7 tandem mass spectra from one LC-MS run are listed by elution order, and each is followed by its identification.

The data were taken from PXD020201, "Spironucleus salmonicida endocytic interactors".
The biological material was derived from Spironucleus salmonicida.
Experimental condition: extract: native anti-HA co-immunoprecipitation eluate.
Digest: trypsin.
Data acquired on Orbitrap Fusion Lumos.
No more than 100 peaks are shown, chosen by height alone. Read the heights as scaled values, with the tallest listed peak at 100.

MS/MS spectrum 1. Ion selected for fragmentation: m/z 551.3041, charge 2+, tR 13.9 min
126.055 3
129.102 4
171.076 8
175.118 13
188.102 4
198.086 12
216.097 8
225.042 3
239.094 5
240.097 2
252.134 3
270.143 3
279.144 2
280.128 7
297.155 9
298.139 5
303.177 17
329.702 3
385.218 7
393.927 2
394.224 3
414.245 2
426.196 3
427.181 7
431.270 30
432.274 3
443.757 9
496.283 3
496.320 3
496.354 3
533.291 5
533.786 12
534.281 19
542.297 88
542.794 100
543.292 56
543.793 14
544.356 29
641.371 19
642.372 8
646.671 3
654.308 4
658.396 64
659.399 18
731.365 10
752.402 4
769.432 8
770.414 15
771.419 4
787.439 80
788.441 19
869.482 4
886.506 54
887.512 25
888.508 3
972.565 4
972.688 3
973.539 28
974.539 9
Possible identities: {"QSVENLKQR": "very strong"}
Modified residues: none
Calculated mass: 1100.5938 Da
Explained intensity: 87%
Bonds covered: 8 of 8
Protein: Dynein heavy chain (SS50377_11139, V6M597)
Taxon: Spironucleus salmonicida
Residues whose order the peaks leave open: none
Annotated peaks:
- 175.118: y1
- 188.102: a2
- 198.086: b2-18
- 216.097: b2
- 297.155: b3-18
- 298.139: b3-17
- 303.177: y2
- 329.702: y5^2
- 385.218: y6-18^2
- 394.224: y6^2
- 414.245: y3-17
- 426.196: b4-18
- 427.181: b4-17
- 431.270: y3
- 432.274: y3 isotope
- 443.757: y7^2
- 542.297: precursor-18^2
- 542.794: precursor-17^2
- 543.292: precursor-17^2 isotope
- 543.793: precursor-17^2 2nd isotope
- 544.356: y4
- 641.371: y5-17
- 642.372: y5-17 isotope
- 654.308: b6-17
- 658.396: y5
- 659.399: y5 isotope
- 769.432: y6-18
- 770.414: y6-17
- 771.419: y6-17 isotope
- 787.439: y6
- 788.441: y6 isotope
- 869.482: y7-17
- 886.506: y7
- 887.512: y7 isotope
- 888.508: y7 2nd isotope
- 973.539: y8
- 974.539: y8 isotope

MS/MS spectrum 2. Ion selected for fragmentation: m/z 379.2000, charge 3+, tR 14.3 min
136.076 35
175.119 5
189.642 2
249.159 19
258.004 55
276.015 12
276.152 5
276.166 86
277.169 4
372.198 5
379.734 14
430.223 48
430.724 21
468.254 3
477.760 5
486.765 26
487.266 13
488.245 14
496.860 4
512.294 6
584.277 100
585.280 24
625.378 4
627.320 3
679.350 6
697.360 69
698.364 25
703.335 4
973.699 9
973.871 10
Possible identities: {"YLSQRPDTR": "very strong"}
Modified residues: none
Calculated mass: 1134.5782 Da
Explained intensity: 45%
Bonds covered: 5 of 8
Residues whose order the peaks leave open: S3-R5, P6-D7
Annotated peaks:
- 136.076: immonium Y
- 175.119: y1
- 249.159: a2
- 276.166: y2
- 277.169: y2 isotope
- 372.198: internal-SQR
- 430.223: y7^2
- 430.724: y7^2 isotope
- 477.760: y8-18^2
- 486.765: y8^2
- 487.266: y8^2 isotope
- 488.245: y4
- 627.320: y5-17

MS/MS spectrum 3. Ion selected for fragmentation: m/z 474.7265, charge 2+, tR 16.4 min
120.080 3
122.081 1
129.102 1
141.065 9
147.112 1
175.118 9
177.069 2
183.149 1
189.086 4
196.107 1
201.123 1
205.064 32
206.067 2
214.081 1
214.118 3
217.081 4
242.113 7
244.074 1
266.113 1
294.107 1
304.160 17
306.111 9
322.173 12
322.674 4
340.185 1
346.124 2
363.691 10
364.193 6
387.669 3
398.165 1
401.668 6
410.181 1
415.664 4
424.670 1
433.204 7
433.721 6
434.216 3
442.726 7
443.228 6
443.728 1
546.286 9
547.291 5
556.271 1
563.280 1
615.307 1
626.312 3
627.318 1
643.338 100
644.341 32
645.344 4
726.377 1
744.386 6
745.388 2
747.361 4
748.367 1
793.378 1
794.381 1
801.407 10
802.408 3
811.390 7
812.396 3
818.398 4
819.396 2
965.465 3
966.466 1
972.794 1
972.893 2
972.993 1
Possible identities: {"M(ox)GTPLEER": "very strong"}
Modified residues: oxidation on M1
Calculated mass: 947.4382 Da
Explained intensity: 78%
Bonds covered: 7 of 7
Protein: Dynein heavy chain (SS50377_13758, V6LR57)
Taxon: Spironucleus salmonicida
Residues whose order the peaks leave open: none
Annotated peaks:
- 141.065: b2-64
- 175.118: y1
- 177.069: a2
- 205.064: b2
- 206.067: b2 isotope
- 242.113: b3-64
- 304.160: y2
- 306.111: b3
- 322.173: y5^2
- 322.674: y5^2 isotope
- 340.185: internal-PLE
- 363.691: y6-18^2
- 364.193: y6-18^2 isotope
- 433.204: y3
- 442.726: precursor-64^2
- 443.228: precursor-64^2 isotope
- 443.728: precursor-64^2 2nd isotope
- 546.286: y4
- 547.291: y4 isotope
- 626.312: y5-17
- 627.318: y5-17 isotope
- 643.338: y5
- 644.341: y5 isotope
- 645.344: y5 2nd isotope
- 726.377: y6-18
- 744.386: y6
- 745.388: y6 isotope
- 801.407: y7
- 802.408: y7 isotope

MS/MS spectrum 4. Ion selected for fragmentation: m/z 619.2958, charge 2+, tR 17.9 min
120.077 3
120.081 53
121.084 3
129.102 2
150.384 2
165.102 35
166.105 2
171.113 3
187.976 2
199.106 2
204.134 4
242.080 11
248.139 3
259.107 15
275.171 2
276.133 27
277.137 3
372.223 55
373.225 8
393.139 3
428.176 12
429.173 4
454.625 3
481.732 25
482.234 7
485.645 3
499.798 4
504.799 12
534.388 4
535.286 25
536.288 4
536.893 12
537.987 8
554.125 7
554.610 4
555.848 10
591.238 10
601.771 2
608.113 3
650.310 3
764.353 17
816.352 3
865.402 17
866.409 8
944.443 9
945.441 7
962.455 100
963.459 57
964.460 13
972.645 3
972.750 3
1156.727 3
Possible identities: {"FQPTNDYPAGK": "very strong"}
Modified residues: none
Calculated mass: 1236.5775 Da
Explained intensity: 78%
Bonds covered: 8 of 10
Protein: Hydin-like protein (SS50377_14303, V6LPU5)
Taxon: Spironucleus salmonicida
Residues whose order the peaks leave open: F1-Q2, G10-K11
Annotated peaks:
- 120.081: immonium F
- 121.084: immonium F isotope
- 129.102: y1-18
- 171.113: internal-PT-28
- 199.106: internal-PT
- 204.134: y2
- 248.139: a2
- 259.107: b2-17
- 275.171: y3
- 276.133: b2
- 277.137: b2 isotope
- 372.223: y4
- 373.225: y4 isotope
- 393.139: internal-NDY
- 428.176: internal-PTND
- 481.732: y9^2
- 482.234: y9^2 isotope
- 535.286: y5
- 536.288: y5 isotope
- 591.238: internal-PTNDY
- 650.310: y6
- 764.353: y7
- 865.402: y8
- 866.409: y8 isotope
- 944.443: y9-18
- 945.441: y9-18 isotope
- 962.455: y9
- 963.459: y9 isotope
- 964.460: y9 2nd isotope

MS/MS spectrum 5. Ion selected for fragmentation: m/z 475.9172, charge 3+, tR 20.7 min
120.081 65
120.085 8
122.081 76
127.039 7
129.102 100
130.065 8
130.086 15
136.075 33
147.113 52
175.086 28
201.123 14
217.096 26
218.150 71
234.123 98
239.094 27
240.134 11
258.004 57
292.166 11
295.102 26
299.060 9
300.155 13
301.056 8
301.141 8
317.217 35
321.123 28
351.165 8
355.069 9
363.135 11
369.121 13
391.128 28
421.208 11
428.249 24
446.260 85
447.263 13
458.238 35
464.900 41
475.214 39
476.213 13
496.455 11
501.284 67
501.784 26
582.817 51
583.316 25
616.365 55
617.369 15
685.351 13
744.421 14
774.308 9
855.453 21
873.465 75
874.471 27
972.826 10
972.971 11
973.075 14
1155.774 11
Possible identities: {"NFYKEQGLEVAK": "very strong"}
Modified residues: none
Calculated mass: 1424.7300 Da
Explained intensity: 63%
Bonds covered: 9 of 11
Protein: Dynein heavy chain (SS50377_15593, V6LJN2)
Taxon: Spironucleus salmonicida
Residues whose order the peaks leave open: N1-F2, G7-L8
Annotated peaks:
- 120.081: immonium F
- 129.102: y1-18
- 130.086: y1-17
- 136.075: immonium Y
- 147.113: y1
- 201.123: y2-17
- 218.150: y2
- 234.123: a2
- 292.166: internal-YK
- 300.155: internal-GLE
- 317.217: y3
- 421.208: internal-YKE
- 428.249: y4-18
- 446.260: y4
- 447.263: y4 isotope
- 501.284: y9^2
- 501.784: y9^2 isotope
- 582.817: y10^2
- 583.316: y10^2 isotope
- 616.365: y6
- 617.369: y6 isotope
- 744.421: y7
- 855.453: y8-18
- 873.465: y8
- 874.471: y8 isotope

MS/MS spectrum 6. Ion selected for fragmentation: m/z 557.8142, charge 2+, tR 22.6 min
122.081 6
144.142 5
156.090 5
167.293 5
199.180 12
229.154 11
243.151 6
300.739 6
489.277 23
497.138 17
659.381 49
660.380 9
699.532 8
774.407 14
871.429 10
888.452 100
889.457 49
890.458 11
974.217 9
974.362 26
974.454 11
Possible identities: {"IINDGLSINR": "strong"}
Modified residues: none
Calculated mass: 1113.6142 Da
Explained intensity: 71%
Bonds covered: 4 of 9
Protein: Uncharacterized protein (SS50377_17032, V6LRE3)
Taxon: Spironucleus salmonicida
Residues whose order the peaks leave open: G5-L6, S7-R10
Annotated peaks:
- 199.180: a2
- 489.277: y4
- 659.381: y6
- 660.380: y6 isotope
- 774.407: y7
- 871.429: y8-17
- 888.452: y8
- 889.457: y8 isotope
- 890.458: y8 2nd isotope

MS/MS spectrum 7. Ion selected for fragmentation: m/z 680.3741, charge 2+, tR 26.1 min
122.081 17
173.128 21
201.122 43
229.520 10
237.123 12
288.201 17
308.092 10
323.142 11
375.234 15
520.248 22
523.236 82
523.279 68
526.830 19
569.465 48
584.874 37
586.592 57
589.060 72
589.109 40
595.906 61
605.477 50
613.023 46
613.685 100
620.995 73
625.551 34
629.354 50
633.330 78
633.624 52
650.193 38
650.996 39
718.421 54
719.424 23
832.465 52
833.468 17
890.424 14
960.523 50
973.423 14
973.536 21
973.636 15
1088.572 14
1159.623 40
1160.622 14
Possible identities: {"TVAQQNPVFSIR": "very strong"}
Modified residues: none
Calculated mass: 1358.7306 Da
Explained intensity: 23%
Bonds covered: 7 of 11
Protein: Midasin (SS50377_17049, V6LRF6)
Taxon: Spironucleus salmonicida
Residues whose order the peaks leave open: T1-V2, P7-F9, I11-R12
Annotated peaks:
- 173.128: a2
- 201.122: b2
- 288.201: y2
- 375.234: y3
- 718.421: y6
- 719.424: y6 isotope
- 832.465: y7
- 833.468: y7 isotope
- 960.523: y8
- 1088.572: y9
- 1159.623: y10
- 1160.622: y10 isotope